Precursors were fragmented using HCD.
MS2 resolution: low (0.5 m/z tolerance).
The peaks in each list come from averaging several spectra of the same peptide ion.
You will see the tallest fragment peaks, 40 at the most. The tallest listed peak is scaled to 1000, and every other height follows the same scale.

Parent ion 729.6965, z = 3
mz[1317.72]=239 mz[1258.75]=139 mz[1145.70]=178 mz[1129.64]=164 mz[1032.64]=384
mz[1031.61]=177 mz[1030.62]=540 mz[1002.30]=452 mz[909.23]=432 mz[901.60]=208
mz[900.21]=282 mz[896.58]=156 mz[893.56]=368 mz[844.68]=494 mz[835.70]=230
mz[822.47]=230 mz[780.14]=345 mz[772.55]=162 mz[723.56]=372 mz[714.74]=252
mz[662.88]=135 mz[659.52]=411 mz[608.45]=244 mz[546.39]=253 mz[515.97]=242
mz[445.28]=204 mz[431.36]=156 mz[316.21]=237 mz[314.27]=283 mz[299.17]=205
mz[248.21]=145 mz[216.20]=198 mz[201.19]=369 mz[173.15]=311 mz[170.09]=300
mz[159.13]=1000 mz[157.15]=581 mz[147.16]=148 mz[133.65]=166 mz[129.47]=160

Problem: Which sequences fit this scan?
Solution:
1) AIWEELQSTVHAVDQMTTK (secure, 99%)

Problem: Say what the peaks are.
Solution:
ion	m/z
y1	147.16
a2	157.15
immonium W	159.13
y2	248.21
y9²⁺	515.97
y5	608.45
y12²⁺	659.52
y13²⁺ or y6	723.56
y14²⁺	780.14
y7	822.47
y15-H2O²⁺	835.70
y15²⁺	844.68
y8	893.56
y16-H2O²⁺	900.21
y16²⁺	909.23
y17²⁺	1002.30
y9	1030.62
y9 iso1	1031.61
y10	1129.64
y12	1317.72

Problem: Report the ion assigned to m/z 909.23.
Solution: At m/z 909.23: y16²⁺, corresponding to the last 16 residues (EELQSTVHAVDQMTTK), charge 2+.

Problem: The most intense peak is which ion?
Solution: Peak at m/z 159.13, assigned immonium W: the immonium ion of tryptophan.

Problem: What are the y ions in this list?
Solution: y1, y2, y5, y7, y8, y9, y10, y12, y14, y15, y16 and y17.